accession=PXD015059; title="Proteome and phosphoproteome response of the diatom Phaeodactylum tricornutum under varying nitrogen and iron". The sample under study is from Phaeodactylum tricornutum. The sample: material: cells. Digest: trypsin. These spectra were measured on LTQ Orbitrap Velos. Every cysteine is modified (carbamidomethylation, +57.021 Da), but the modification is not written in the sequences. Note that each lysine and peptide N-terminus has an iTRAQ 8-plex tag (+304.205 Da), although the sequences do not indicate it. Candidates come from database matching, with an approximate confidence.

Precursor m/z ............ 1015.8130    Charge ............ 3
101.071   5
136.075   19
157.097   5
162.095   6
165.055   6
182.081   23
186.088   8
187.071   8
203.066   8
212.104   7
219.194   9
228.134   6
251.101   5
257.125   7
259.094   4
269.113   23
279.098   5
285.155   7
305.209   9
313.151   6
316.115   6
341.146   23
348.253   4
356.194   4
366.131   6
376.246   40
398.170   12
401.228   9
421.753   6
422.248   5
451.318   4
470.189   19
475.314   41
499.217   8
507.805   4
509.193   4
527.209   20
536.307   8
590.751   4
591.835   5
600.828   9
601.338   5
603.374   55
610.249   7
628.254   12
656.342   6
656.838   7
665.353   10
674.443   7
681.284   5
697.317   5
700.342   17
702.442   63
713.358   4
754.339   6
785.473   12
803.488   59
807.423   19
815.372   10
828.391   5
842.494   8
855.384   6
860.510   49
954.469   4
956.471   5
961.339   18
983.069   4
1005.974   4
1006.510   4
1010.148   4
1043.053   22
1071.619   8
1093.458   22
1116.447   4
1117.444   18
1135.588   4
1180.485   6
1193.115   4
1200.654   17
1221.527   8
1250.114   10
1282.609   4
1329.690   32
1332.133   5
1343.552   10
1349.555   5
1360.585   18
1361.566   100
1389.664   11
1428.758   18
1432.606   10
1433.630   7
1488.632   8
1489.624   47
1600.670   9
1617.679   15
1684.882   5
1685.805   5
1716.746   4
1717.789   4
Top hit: AVQVTGPGGEEVQGAPFRPSN[Deamidated]DYDSY
How sure: 0.80
Other possibilities: something else 0.20
Measured neutral mass: 3044.417 Da
Assigned peaks: y11+ (1361.566) | b4+ (702.442) | b5+ (803.488) | b3+ (603.374) | b6+ (860.510) | y13+ (1489.624) | b2+ (475.314) | b1+ (376.246) | b11+ (1329.690) | y1+ (182.081) | internal-PGGE (341.146) | y2+ (269.113) | b18++ (1043.053) | y20++ (1093.458) | imm Y (136.075) | internal-PGGEE (470.189) | b12+ (1428.758) | y9+ (1117.444) | y8+ (961.339) | b10+ (1200.654) | internal-PFRPSN[Deamidated] (700.342) | y14+ (1617.679) | b5-H2O+ (785.473) | y11-H2O+ (1343.552) | b22++ (1250.114) | y12+ (1432.606) | y14-NH3+ (1600.670) | internal-PFR (401.228) | b6-H2O+ (842.494) | b9+ (1071.619) | internal-GE (187.071) | internal-SN[Deamidated] (203.066) | internal-QG (186.088) | internal-GPG (212.104) | internal-VQG (285.155) | internal-QGA (257.125) | internal-VQ (228.134) | internal-TGPG (313.151) | y3-H2O+ (366.131) | internal-GEE (316.115) | y11++ (681.284) | y2-H2O+ (251.101) | internal-DY (279.098) | b15+ (1684.882) | imm Q (101.071) | a1+ (348.253) | internal-VQGA (356.194) | precursor-NH3+++ (1010.148) | y15+ (1716.746) | internal-EE (259.094)